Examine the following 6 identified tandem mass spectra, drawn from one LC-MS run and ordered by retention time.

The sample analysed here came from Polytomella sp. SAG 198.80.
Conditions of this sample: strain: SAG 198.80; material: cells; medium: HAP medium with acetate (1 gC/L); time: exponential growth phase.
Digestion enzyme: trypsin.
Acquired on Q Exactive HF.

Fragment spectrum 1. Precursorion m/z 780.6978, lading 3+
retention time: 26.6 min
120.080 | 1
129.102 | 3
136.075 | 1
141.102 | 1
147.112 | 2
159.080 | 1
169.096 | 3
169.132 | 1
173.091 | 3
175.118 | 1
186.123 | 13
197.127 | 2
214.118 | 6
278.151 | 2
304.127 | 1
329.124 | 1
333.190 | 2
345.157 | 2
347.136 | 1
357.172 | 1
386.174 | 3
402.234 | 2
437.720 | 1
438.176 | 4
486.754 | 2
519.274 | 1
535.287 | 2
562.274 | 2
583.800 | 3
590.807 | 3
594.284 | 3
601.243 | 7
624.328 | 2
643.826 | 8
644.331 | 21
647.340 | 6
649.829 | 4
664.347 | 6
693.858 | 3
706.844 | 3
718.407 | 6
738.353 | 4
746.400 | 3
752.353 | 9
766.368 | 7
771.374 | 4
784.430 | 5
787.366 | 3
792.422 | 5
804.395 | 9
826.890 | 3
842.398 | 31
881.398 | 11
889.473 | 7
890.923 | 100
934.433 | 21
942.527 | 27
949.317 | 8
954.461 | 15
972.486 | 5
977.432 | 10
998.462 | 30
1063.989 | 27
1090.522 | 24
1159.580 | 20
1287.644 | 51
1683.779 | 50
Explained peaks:
mz,ion
147.11,y1 +K
278.15,y2 +M
438.18,y3 +C[+57.0215]
601.24,y4 +Y
1683.78,y13
842.40,y13^2
890.92,y14^2 +P
934.43,y15^2 +S
998.46,y17^2 +GA
1063.99,y18^2 +M
214.12,b2 +NV
345.16,b3 +M
129.10,y1-18
186.12,a2
347.14,MGAS internal
136.08,Y immonium
Candidate: NVMGASPPLVNRPDYQYC[+57.0215]MK (confidence 90%)
Neutral mass: 2339.072 Da

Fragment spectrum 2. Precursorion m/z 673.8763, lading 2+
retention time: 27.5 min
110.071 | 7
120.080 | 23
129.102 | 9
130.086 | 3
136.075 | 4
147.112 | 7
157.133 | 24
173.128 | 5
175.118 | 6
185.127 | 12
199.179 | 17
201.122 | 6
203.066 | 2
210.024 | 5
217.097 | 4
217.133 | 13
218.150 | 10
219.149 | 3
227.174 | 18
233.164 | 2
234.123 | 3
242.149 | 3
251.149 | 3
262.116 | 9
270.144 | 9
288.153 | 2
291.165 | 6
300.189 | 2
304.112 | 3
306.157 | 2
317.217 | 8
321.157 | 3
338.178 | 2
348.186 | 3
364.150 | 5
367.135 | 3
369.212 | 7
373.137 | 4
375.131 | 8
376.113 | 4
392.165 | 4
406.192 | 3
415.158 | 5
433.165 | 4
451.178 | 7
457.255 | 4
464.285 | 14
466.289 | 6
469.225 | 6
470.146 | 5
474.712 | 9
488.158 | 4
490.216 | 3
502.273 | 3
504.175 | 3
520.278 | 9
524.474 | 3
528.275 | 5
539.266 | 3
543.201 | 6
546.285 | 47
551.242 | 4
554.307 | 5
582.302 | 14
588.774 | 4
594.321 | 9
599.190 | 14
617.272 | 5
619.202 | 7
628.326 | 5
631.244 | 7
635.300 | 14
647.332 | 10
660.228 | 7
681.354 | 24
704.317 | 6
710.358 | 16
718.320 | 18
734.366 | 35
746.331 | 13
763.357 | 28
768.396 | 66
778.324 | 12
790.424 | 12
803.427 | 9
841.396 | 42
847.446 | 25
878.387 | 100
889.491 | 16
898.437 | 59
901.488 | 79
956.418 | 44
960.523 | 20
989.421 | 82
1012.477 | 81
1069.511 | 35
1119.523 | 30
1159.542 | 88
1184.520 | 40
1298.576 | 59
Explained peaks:
mz,ion
147.11,y1 +K
291.17,y3 +SG
348.19,y4 +G
546.29,y6 +PT
647.33,y7 +T
734.37,y8 +S
847.45,y9 +L
960.52,y10 +I
201.12,b2 +SL
288.15,b3 +S
129.10,y1-18
130.09,y1-17
528.28,y6-18
270.14,b3-18
369.21,b4-18
173.13,a2
Candidate: SLSVILSTPTGSGK (confidence 90%)
Neutral mass: 1345.738 Da

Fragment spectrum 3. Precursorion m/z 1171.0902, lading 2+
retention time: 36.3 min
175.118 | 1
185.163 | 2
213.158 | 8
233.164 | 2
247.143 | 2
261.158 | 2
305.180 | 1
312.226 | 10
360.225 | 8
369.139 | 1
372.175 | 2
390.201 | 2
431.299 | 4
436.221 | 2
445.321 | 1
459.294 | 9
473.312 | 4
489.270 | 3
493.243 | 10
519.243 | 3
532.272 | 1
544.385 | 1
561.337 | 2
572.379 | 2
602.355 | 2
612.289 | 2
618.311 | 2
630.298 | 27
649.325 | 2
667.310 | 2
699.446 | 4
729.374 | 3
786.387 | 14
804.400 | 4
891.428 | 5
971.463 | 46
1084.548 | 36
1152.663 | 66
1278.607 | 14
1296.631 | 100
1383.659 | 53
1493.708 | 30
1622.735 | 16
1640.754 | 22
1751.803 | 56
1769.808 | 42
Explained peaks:
mz,ion
305.18,y3 +GTK
436.22,y4 +M
493.24,y5 +G
630.30,y6 +H
729.37,y7 +V
786.39,y8 +G
971.46,y10 +GQ
1084.55,y11 +I
1296.63,y13 +PD
1383.66,y14 +S
1640.75,y16 +EQ
1769.81,y17 +E
213.16,b2 +VL
312.23,b3 +V
459.29,b4 +F
572.38,b5 +I
612.29,y6-18
1278.61,y13-18
1493.71,y15-18
1622.74,y16-18
1751.80,y17-18
185.16,a2
431.30,a4
544.39,a5
233.16,FI-28 internal
247.14,VF internal
261.16,FI internal
360.23,LVF internal
372.18,IEE internal
390.20,FIE internal
473.31,LVFI internal
489.27,VFIE internal
519.24,FIEE internal
Candidate: VLVFIEEQSPDIGQGVHGMGTK (confidence 99%)
Neutral mass: 2340.166 Da

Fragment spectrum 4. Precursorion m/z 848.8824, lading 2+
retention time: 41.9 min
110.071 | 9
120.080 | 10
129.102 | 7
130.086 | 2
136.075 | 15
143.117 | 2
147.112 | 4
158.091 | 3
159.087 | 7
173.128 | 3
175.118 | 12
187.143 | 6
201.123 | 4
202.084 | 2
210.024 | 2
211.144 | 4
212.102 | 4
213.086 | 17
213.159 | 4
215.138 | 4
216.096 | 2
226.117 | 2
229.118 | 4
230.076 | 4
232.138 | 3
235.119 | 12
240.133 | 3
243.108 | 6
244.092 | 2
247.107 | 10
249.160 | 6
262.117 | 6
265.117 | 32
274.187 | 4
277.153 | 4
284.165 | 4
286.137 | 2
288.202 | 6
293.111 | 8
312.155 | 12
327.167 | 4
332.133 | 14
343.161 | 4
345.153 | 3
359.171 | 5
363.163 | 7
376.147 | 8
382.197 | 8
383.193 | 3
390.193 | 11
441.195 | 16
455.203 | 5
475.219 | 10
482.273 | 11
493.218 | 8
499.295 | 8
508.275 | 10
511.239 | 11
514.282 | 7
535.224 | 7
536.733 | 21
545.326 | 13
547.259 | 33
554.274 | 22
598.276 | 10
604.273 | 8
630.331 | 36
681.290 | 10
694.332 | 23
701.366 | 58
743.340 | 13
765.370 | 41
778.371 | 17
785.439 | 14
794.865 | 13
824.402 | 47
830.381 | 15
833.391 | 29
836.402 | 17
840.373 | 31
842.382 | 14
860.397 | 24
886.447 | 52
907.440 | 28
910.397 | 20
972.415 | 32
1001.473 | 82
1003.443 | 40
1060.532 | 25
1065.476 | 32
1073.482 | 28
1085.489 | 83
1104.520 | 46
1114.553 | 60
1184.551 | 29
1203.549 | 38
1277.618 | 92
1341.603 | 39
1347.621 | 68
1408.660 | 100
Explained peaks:
mz,ion
175.12,y1 +R
232.14,y2 +G
547.26,y4 +WE
972.42,y7 +FYD
1085.49,y8 +I
1184.55,y9 +V
1347.62,y10 +Y
235.12,b2 +HP
158.09,y1-17
332.13,b3-18
840.37,p-17^2
110.07,H immonium
120.08,F immonium
136.08,Y immonium
Candidate: HPDYVIFYDWEGR (confidence 99%)
Neutral mass: 1695.750 Da

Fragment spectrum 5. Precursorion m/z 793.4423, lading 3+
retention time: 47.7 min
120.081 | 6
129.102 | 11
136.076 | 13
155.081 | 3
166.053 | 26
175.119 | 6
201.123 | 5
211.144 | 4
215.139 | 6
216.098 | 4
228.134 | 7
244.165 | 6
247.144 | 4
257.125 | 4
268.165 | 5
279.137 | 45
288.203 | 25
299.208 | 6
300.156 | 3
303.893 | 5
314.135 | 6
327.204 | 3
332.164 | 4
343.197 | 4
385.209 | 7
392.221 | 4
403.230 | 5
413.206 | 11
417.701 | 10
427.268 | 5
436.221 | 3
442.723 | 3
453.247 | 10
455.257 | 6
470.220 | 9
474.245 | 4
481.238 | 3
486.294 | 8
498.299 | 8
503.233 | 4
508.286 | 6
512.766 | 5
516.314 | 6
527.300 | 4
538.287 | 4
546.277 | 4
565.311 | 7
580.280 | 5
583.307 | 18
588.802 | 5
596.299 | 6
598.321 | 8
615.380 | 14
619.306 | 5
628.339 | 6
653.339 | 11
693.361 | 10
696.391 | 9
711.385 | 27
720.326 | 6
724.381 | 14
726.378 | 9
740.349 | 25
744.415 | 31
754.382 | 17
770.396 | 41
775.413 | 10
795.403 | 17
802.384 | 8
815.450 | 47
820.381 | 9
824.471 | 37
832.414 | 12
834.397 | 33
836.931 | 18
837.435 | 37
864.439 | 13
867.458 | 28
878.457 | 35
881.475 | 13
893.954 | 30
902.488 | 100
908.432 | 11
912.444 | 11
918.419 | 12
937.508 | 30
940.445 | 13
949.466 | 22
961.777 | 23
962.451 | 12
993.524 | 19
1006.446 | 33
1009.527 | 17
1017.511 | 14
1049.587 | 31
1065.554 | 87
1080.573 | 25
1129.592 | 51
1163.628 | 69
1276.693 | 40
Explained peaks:
mz,ion
166.05,y1 +M[+15.9949]
279.14,y2 +L
392.22,y3 +I
228.13,b3 +LGG
327.20,b4 +V
455.26,b6 +GA
711.39,b9 +AGQ
824.47,b10 +L
881.48,b11 +G
1163.63,b14 +GPQ
1276.69,b15 +L
937.51,b21^2
215.14,y2-64
508.29,b7-18
565.31,b8-18
693.36,b9-18
299.21,a4
427.27,a6
257.13,AGQ internal
314.14,PSE internal
413.21,PSEV internal
583.31,PSEVGL internal
Candidate: LGGVGAAGQLGGPQLKPSEVGLILM[+15.9949] (confidence 99%)
Neutral mass: 2377.305 Da

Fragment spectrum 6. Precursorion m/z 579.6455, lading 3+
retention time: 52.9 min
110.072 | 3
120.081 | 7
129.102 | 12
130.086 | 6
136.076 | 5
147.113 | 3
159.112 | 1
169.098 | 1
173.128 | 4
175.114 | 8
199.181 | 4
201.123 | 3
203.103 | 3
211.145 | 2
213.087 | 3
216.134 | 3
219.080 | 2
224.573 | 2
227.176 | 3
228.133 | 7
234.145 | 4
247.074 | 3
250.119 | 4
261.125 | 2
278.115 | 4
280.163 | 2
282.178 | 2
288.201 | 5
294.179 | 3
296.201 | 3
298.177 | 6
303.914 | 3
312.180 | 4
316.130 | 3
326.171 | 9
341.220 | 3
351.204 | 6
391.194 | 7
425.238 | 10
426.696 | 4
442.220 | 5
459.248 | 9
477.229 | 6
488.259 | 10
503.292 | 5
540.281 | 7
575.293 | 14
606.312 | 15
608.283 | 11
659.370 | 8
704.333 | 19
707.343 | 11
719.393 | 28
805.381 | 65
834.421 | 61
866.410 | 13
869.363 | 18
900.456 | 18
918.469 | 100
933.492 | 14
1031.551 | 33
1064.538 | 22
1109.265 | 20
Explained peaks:
mz,ion
147.11,y1 +K
294.18,y2 +F
351.20,y3 +G
488.26,y4 +H
575.29,y5 +S
704.33,y6 +E
805.38,y7 +T
918.47,y8 +L
1031.55,y9 +I
203.10,b2 +TT
129.10,y1-18
130.09,y1-17
900.46,y8-18
298.18,b3-18
199.18,LL-28 internal
227.18,LL internal
228.13,LN internal
250.12,NY-28 internal
278.12,NY internal
341.22,LLN internal
391.19,LNY internal
110.07,H immonium
120.08,F immonium
136.08,Y immonium
Candidate: TTLLNYILTESHGFK (confidence 99%)
Neutral mass: 1735.915 Da